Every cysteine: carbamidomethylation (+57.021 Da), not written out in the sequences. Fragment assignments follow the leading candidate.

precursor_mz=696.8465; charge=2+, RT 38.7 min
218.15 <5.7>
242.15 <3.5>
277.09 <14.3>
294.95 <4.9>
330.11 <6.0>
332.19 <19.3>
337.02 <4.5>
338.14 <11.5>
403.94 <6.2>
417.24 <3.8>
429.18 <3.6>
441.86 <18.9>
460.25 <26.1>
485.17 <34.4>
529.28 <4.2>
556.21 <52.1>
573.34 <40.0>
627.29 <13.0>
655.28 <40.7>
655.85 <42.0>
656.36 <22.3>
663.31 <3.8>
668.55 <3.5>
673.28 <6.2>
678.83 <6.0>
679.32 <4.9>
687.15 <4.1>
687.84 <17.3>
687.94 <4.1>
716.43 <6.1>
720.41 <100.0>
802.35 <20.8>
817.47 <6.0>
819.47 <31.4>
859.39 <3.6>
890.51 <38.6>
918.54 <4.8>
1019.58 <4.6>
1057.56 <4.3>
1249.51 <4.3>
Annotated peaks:
| m/z | ion |
|---|---|
| 218.15 | y2 |
| 242.15 | internal LQ |
| 277.09 | internal EM(+15.99) |
| 332.19 | y3 |
| 338.14 | b3-18 |
| 460.25 | y4 |
| 485.17 | b4-18 |
| 556.21 | b5-18 |
| 573.34 | y5 |
| 655.28 | b6-18 |
| 673.28 | b6 |
| 687.84 | prec-18(2+) |
| 720.41 | y6 |
| 802.35 | b7-18 |
| 819.47 | y7 |
| 890.51 | y8 |
Suggested sequence: EPEM(+15.99)AVFLQNAK
Est. probability: 99%
Next best: none
Chemical formula: C61H97N15O20S; Monoisotopic mass: 1391.6755 Da; Precursor mass error: +2.1 ppm; Share of listed intensity explained: 71%; Species: Homo sapiens

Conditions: The origin of the sample is Homo sapiens. Which fragmentation method? HCD.